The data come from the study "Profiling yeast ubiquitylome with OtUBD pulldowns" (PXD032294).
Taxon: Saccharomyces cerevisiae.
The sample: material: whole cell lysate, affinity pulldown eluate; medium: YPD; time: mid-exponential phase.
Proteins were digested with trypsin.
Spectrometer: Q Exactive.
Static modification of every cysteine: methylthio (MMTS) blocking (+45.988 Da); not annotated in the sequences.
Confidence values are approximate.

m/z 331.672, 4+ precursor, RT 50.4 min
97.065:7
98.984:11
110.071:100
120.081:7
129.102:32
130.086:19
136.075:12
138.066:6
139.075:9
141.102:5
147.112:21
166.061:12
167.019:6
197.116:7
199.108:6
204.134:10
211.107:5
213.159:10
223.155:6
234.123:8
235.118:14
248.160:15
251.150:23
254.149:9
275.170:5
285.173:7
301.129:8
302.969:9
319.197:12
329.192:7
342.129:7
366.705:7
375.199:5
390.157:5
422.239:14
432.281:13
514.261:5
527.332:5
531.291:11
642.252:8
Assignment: IHPEDYHLATK, probability 99%
PTMs: none; Molecular formula: C60H90N16O18; Calculated mass: 1322.6619 Da; Matched intensity: 62%; Backbone bonds with an ion: 7 of 10; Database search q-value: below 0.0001; Source protein: Transcription elongation factor SPT6 (SPT6, P23615); Position in protein: 1021-1031; Protein's organism: Saccharomyces cerevisiae; Neutral mass: 1322.659 Da
Fragment ions:
ion	m/z
imm H	110.071
y1-H2O	129.102
b2	251.150
y1	147.112
y1-NH3	130.086
y2	248.160
internal HP	235.118
y4	432.281
y3	319.197
imm Y	136.075
internal PEDYH	642.252
internal YH	301.129
internal PED	342.129
y6²⁺	366.705
y5²⁺	285.173
a2	223.155